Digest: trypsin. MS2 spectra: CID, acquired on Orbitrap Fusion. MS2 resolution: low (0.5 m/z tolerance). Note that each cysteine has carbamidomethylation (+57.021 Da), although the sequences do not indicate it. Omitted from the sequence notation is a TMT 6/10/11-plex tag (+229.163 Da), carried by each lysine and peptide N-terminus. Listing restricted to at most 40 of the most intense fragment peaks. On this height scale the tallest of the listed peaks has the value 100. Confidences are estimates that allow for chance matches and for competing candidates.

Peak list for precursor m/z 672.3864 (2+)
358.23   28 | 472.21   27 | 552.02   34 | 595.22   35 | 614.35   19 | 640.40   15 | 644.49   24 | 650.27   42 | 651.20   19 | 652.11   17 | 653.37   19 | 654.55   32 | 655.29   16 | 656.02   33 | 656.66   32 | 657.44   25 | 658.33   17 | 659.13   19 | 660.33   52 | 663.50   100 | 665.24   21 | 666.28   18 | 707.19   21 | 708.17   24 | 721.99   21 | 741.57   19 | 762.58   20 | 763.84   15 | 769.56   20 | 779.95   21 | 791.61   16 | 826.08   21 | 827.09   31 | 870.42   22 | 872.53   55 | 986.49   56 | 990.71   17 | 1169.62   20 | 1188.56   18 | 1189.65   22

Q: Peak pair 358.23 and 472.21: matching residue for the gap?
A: Measured gap 113.98 versus residue mass 114.04: a match to asparagine (N).

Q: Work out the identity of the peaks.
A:
* 358.23 = b1
* 472.21 = b2
* 663.50 = precursor-H2O++
* 870.42 = b6
* 872.53 = y7
* 986.49 = y8
* 1169.62 = b8

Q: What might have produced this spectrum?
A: QNPSITWIR (prob. 99%)

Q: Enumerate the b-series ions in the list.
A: b1, b2, b6 and b8.